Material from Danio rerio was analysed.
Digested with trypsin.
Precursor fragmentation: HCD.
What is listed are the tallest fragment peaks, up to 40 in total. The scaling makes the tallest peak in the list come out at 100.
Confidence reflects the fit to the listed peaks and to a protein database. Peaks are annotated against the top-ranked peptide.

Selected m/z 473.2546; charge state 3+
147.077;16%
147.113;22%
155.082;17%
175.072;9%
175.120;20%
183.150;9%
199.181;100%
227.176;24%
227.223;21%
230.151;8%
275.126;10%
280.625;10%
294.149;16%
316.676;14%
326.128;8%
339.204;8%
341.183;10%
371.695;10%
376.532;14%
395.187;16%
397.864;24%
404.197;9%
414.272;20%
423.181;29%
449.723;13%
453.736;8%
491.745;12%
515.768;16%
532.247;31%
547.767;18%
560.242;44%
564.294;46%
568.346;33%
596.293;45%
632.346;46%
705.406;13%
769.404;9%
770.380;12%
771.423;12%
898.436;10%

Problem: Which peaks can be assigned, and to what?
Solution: 147.113: y(1) | 199.181: a(2) | 227.176: b(2) | 230.151: y(2)-CH4SO | 294.149: y(2) | 316.676: y(5)++ | 326.128: GMH internal | 339.204: PIQ internal | 397.864: y(10)+++ | 404.197: y(3)-H2O | 423.181: PGMH internal | 453.736: y(7)++ | 515.768: y(9)-CH4SO++ | 547.767: y(9)++ | 560.242: PGMHH internal | 564.294: y(10)-CH4SO++ | 568.346: y(5)-CH4SO | 596.293: y(10)++ | 632.346: y(5) | 705.406: y(6)-CH4SO | 769.404: y(6)

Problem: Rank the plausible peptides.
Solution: ILPGMHHPIQM[Oxidation]K
How sure: 99%